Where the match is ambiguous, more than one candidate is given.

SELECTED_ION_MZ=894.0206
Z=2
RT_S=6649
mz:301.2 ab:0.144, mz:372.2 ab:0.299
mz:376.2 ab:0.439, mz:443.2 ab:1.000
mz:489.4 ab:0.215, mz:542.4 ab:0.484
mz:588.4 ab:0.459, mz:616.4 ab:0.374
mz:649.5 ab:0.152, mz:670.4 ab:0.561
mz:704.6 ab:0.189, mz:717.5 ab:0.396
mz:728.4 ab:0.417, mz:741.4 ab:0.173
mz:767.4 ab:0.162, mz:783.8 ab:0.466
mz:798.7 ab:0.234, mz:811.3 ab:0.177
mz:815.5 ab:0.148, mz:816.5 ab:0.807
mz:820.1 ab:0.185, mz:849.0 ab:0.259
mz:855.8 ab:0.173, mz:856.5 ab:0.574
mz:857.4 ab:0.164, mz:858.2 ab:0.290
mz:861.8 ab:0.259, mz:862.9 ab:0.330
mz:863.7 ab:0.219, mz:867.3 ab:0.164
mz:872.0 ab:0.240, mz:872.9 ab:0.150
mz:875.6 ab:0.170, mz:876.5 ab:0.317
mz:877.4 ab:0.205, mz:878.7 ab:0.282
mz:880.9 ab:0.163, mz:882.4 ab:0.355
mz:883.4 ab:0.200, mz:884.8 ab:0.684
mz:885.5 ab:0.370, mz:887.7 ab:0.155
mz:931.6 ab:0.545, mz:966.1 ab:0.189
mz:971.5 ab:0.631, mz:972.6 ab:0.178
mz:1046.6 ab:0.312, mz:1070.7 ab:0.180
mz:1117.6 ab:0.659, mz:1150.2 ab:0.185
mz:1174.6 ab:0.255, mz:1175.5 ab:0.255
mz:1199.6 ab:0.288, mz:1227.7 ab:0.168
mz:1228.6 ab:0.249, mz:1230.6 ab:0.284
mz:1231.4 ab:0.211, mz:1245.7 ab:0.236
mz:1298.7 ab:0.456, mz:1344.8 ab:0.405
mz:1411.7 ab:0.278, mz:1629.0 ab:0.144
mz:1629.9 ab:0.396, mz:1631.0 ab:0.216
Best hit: (tmt)-AAAVQADDVEVLK(tmt) - 0.99
Modifications: a TMT 6/10/11-plex tag on the N-terminus and a TMT 6/10/11-plex tag on K13
Formula: C73[13C]8H137N17[15N]2O25
Theoretical neutral mass: 1786.0242 Da
Explained intensity: 55%
Cleavages seen: 12 of 12
Source protein: Integrator complex subunit 1 (INTS1, Q8N201)
Species: Homo sapiens
Measured neutral mass: 1786.027 Da
Residues whose order the peaks leave open: none
Matched peaks:
* 301.2 = b1+
* 372.2 = b2+
* 376.2 = y1+
* 443.2 = b3+
* 489.4 = y2+
* 542.4 = b4+
* 588.4 = y3+
* 670.4 = b5+
* 717.5 = y4+
* 741.4 = b6+
* 816.5 = y5+
* 856.5 = b7+
* 857.4 = b7+ M+1
* 884.8 = parent-H2O++
* 931.6 = y6+
* 971.5 = b8+
* 972.6 = b8+ M+1
* 1046.6 = y7+
* 1070.7 = b9+
* 1117.6 = y8+
* 1199.6 = b10+
* 1227.7 = y9-H2O+
* 1228.6 = y9-NH3+
* 1245.7 = y9+
* 1298.7 = b11+
* 1344.8 = y10+
* 1411.7 = b12+

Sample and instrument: The sample was obtained from Homo sapiens. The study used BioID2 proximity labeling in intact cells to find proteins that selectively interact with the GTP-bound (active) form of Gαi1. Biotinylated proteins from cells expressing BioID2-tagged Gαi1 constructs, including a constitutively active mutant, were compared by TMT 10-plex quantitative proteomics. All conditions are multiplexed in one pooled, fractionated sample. Digest: trypsin. The peptide ions were fragmented by CID; the mass spectrometer was Orbitrap Fusion. The fragment scans are low resolution (about ±0.5 m/z).